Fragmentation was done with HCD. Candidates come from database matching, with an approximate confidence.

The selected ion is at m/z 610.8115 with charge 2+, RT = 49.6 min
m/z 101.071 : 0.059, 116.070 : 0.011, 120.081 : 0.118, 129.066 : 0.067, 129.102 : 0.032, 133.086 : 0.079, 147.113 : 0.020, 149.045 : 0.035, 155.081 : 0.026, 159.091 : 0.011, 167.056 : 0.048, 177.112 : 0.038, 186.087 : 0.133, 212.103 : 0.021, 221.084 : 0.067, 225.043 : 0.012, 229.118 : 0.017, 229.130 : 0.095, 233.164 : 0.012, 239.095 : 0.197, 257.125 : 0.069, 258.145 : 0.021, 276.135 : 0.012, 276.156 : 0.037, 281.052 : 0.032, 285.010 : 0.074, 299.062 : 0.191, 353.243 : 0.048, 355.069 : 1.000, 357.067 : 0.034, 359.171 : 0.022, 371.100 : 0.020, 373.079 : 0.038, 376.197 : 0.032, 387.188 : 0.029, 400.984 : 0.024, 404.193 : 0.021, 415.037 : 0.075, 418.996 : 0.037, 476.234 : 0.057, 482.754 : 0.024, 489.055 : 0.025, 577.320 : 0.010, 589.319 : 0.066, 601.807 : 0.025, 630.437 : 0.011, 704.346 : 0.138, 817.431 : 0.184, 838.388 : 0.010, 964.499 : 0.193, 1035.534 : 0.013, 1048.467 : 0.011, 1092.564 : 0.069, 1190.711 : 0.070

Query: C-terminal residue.
Lysine, i.e. K.

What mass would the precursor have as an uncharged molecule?
Neutral mass = 2 × (m/z − 1.00728) = 1219.608 Da.

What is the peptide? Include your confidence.
- GAGAFLDIAEEK | secure

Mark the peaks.
| m/z | ion |
|---|---|
| 147.113 | y1 |
| 276.156 | y2 |
| 476.234 | y4 |
| 589.319 | y5 |
| 704.346 | y6 |
| 817.431 | y7 |
| 964.499 | y8 |
| 482.754 | y8²⁺ |
| 1035.534 | y9 |
| 1092.564 | y10 |
| 129.066 | b2 |
| 186.087 | b3 |
| 257.125 | b4 |
| 404.193 | b5 |
| 129.102 | y1-H2O |
| 258.145 | y2-H2O |
| 387.188 | y3-H2O |
| 101.071 | a2 |
| 229.130 | a4 |
| 376.197 | a5 |
| 601.807 | p-H2O²⁺ |
| 276.135 | int(GAF) |
| 120.081 | Imm-F |

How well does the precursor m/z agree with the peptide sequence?
Expected m/z 610.8115; deviation 0.0 ppm.

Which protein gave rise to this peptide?
Collagen alpha-1(XV) chain (COL15A1, P39059), residues 344 to 355.

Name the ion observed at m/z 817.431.
That's y7 at m/z 817.431, in other words the last 7 residues (LDIAEEK), charge 1+.

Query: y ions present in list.
y1, y2, y4, y5, y6, y7, y8, y9 and y10.